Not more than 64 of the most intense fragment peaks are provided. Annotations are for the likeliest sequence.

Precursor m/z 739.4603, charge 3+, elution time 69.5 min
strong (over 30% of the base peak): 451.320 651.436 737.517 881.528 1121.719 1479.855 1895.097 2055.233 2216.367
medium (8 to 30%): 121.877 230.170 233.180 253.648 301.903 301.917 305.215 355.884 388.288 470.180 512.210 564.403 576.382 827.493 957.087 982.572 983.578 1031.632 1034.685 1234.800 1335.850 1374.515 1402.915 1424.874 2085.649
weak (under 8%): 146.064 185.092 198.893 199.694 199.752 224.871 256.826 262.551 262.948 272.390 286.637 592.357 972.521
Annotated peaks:
ion	m/z
y1	451.320
y2	564.403
y3	651.436
y5	881.528
y6	982.572
y11	1479.855
b1	737.517
b4	1034.685
b5	1121.719
b6	1234.800
b7	1335.850
prec	2216.367
intact tag	305.215
y6 M+1	983.578
Ranked matches:
1. [TMTpro]-K[TMTpro]PSISITTESLK[TMTpro] | very high, 99%
Molecular formula: C81[13C]21H177N17[15N]6O29
Precursor mass error: -0.8 ppm
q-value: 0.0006

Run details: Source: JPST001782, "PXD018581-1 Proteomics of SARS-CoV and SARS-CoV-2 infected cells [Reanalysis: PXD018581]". The sample: organism: Homo sapiens; strain: H1299; material: cells. The protease here was trypsin. Spectrometer: Q Exactive HF-X.